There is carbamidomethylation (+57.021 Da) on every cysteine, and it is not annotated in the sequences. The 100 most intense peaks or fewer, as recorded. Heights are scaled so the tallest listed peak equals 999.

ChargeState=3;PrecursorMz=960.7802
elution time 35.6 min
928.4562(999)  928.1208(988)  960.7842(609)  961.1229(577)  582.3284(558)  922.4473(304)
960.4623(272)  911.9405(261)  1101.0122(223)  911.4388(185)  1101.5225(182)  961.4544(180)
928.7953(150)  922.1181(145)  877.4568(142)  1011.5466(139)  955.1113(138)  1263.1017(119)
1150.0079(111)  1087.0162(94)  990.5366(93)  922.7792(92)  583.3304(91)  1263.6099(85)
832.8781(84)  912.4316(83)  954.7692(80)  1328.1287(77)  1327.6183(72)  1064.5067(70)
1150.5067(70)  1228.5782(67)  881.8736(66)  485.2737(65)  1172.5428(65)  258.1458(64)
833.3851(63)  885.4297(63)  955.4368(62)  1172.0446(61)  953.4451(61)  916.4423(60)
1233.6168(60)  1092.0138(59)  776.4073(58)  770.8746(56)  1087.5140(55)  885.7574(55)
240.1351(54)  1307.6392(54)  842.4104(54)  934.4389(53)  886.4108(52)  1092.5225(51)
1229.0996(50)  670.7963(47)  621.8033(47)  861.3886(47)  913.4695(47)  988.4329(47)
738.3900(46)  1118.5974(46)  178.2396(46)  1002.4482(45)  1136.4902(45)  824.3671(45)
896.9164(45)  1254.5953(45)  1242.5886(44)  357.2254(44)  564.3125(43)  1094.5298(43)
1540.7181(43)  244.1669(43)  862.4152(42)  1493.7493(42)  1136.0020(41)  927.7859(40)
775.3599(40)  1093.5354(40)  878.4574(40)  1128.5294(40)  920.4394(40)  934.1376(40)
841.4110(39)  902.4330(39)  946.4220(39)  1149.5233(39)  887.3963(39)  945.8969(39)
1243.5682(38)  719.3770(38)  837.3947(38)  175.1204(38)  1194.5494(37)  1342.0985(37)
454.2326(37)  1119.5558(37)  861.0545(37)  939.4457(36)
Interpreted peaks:
mz,ion
485.27,y5
582.33,y6 +P
719.38,y7 +H
776.41,y8 +G
877.46,y9 +T
990.54,y10 +L
1118.60,y11 +Q
1233.62,y12 +D
1540.72,y15 +GSY
770.87,y15++
1128.53,y21++
1172.04,y22++ +S
1228.58,y23++ +L
258.15,b2 +KE
670.80,b11++
824.37,b14++ +GSY
881.87,b15++ +D
945.90,b16++ +Q
1002.45,b17++ +L
1150.01,b20++ +TGH
564.31,y6-H2O
1263.10,y24-H3PO4++
1327.62,y25-H3PO4++
240.14,b2-H2O
1242.59,b11-H3PO4
621.80,b11-H3PO4++
775.36,b14-H3PO4++
832.88,b15-H3PO4++
896.92,b16-H3PO4++
953.45,b17-H3PO4++
1101.01,b20-H3PO4++
1149.52,b21-H3PO4++
928.12,precursor-H3PO4+++
954.77,precursor-H2O+++
583.33,y6 M+1
833.39,b15-H3PO4++ M+1
878.46,y9 M+1
928.46,precursor-H3PO4+++ M+1
928.80,precursor-H3PO4+++ M+2
955.11,precursor-H2O+++ M+1
1101.52,b20-H3PO4++ M+1
1150.51,b20++ M+1
1172.54,y22++ M+1
1263.61,y24-H3PO4++ M+1
1328.13,y25-H3PO4++ M+1
Potential peptides:
1) KES(ph)LSESRDLDGSYDQLTGHPPGPSK	very likely, 90%
2) KESLS(ph)ESRDLDGSYDQLTGHPPGPSK	long shot, 10%
Modified residues: phosphorylation on S3
Chemical formula: C118H187N34O48P
Calculated monoisotopic mass: 2879.2975 Da
Matched intensity: 53%
From protein: Kv channel-interacting protein 2 (Kcnip2, Q3YAB3)
Residues: 7-32
Organism: Mus musculus
Observed mass: 2879.319 Da

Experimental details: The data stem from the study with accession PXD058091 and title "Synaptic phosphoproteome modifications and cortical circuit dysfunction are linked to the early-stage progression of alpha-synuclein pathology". Taxon: Mus musculus. The peptides come from proteins digested with trypsin. Spectra were acquired by HCD fragmentation; the instrument was Orbitrap Fusion Lumos.